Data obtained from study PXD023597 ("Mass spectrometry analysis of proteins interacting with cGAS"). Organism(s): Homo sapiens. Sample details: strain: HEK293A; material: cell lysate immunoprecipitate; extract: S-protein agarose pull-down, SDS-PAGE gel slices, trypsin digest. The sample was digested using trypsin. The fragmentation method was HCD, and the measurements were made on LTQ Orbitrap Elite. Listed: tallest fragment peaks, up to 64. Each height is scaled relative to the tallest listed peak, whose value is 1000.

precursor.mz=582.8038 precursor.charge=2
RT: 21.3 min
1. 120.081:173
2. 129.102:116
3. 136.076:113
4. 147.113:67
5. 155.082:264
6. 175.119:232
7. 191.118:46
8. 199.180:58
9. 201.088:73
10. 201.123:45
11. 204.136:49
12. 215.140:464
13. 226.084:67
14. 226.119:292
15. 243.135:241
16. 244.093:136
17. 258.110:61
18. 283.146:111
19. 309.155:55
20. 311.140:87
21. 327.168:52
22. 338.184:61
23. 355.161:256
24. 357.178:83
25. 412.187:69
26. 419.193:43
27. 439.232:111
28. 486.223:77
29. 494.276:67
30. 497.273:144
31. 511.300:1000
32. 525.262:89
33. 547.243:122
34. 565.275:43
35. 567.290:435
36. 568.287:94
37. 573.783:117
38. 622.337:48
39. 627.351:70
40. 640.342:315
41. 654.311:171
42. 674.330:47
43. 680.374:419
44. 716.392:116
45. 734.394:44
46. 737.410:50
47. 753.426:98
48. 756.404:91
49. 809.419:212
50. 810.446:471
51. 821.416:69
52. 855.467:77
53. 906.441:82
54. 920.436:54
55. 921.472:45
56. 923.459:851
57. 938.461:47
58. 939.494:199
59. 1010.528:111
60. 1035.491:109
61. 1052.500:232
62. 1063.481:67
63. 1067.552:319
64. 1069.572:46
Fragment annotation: 511.300 is y(5) | 810.446 is y(8) | 215.140 is LE-CO internal | 1067.552 is y(11) | 640.342 is y(6) | 226.119 is b(3) | 155.082 is b(2) | 355.161 is b(4) | 243.135 is LE internal | 175.119 is y(1) | 939.494 is y(9) | 654.311 is b(7) | 497.273 is a(6) | 1010.528 is y(10) | 753.426 is y(7) | 525.262 is b(6) | 201.088 is AE internal | 412.187 is b(5) | 494.276 is y(5)-NH3 | 258.110 is GAE internal | 327.168 is a(4) | 622.337 is y(6)-H2O | 921.472 is y(9)-H2O
Shortlist:
  PGAEGLEPPAAR [99%]
Chemical formula: C50H81N15O17
Monoisotopic mass: 1163.5935 Da
Precursor mass error: -0.4 ppm
Intensity explained: 50%
Bond coverage: 8 of 11
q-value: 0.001
Protein: Cyclic GMP-AMP synthase (CGAS, Q8N884)
Protein's organism: Homo sapiens